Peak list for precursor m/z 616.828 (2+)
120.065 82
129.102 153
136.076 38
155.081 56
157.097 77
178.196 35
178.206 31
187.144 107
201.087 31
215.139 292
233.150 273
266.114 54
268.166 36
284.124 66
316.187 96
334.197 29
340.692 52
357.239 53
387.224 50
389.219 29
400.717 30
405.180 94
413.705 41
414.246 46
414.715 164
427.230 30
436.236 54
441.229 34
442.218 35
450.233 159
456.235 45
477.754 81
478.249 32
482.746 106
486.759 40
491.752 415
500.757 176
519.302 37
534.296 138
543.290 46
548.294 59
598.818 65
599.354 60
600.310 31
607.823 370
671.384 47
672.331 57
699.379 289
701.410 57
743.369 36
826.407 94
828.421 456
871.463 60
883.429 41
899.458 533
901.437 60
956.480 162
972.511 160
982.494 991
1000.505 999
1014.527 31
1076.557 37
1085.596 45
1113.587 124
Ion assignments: 120.065 y1, 233.150 y2, 334.197 y3, 1076.557 y10, 157.097 b2, 414.246 b4, 543.290 b5, 600.310 b6, 699.379 b7, 828.421 b8, 414.715 b8(2+), 899.458 b9, 450.233 b9(2+), 1000.505 b10, 500.757 b10(2+), 1113.587 b11, 215.139 y2-H2O, 316.187 y3-H2O, 387.224 y4-H2O, 441.229 b9-H2O(2+), 982.494 b10-H2O, 491.752 b10-H2O(2+), 548.294 b11-H2O(2+), 129.102 a2, 671.384 a7, 871.463 a9, 972.511 a10, 1085.596 a11, 607.823 precursor-H2O(2+), 201.087 int. EA
Peptide candidates: {"GVTREGVEATLT": "almost certain"}
Mods: none
Monoisotopic mass: 1231.6408 Da
Bond coverage: 9 of 11
From protein: Bola-like protein (LOC112281802, A0A2K1KNL4)

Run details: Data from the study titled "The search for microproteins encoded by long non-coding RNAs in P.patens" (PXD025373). Sampled organism(s): Physcomitrium patens. Protease digestion: not performed. Mass spectrometer: Q Exactive HF. Fragmentation method: HCD.